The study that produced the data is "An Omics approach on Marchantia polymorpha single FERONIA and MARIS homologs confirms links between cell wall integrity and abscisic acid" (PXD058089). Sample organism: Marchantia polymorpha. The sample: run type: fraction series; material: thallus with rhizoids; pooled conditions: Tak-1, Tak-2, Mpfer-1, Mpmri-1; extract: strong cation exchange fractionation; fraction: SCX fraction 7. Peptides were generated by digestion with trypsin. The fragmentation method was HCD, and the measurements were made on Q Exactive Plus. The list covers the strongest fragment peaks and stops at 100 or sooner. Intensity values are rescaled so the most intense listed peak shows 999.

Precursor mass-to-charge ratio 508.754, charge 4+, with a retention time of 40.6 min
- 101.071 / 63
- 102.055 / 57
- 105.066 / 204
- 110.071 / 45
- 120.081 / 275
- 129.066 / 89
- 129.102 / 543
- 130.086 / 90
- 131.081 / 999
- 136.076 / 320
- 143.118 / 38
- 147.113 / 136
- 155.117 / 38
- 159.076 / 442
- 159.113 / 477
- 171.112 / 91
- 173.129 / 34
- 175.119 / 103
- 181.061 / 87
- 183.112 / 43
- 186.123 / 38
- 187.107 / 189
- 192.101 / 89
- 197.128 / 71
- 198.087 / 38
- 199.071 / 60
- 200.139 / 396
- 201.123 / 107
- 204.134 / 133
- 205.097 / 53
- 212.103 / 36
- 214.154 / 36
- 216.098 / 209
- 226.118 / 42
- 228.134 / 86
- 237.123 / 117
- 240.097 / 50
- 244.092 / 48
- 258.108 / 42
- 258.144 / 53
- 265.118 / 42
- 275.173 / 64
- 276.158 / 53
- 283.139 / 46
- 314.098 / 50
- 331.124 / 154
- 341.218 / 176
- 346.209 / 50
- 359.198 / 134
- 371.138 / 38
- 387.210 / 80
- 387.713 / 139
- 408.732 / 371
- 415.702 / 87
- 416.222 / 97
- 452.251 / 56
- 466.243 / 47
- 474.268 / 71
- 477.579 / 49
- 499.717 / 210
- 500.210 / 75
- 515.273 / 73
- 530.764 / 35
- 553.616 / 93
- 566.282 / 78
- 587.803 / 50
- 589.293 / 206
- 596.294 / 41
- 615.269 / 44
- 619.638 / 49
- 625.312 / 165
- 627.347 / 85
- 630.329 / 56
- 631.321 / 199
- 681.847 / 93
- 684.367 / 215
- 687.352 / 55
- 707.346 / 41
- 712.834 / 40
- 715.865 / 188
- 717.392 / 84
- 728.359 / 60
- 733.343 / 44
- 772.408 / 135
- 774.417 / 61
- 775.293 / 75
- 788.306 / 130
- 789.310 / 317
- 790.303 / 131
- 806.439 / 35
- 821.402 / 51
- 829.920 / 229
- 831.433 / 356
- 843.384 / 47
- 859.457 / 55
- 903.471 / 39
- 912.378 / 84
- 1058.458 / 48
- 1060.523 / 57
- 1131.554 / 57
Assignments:
* 147.113 = y1
* 204.134 = y2
* 275.173 = y3
* 346.209 = y4
* 474.268 = y5
* 589.293 = y6
* 717.392 = y7
* 359.198 = y7++
* 408.732 = y8++
* 466.243 = y9++
* 1060.523 = y10
* 530.764 = y10++
* 1131.554 = y11
* 566.282 = y11++
* 630.329 = y12++
* 687.352 = y13++
* 715.865 = y14++
* 477.579 = y14+++
* 772.408 = y15++
* 515.273 = y15+++
* 829.920 = y16++
* 553.616 = y16+++
* 596.294 = y17+++
* 625.312 = y18+++
* 159.076 = b2
* 129.102 = y1-H2O
* 130.086 = y1-NH3
* 186.123 = y2-H2O
* 187.107 = y2-NH3
* 258.144 = y3-NH3
* 707.346 = y14-NH3++
* 821.402 = y16-NH3++
* 131.081 = a2
* 331.124 = internal SQD
* 101.071 = imm Q
* 102.055 = imm E
Peptide call: SASQDLGNKAEDVKDQAAGK
Chance of being right: 99%
Close rivals: none found
Theoretical neutral mass: 2030.9869 Da
Taxon: Marchantia polymorpha
Precursor neutral mass: 2030.987 Da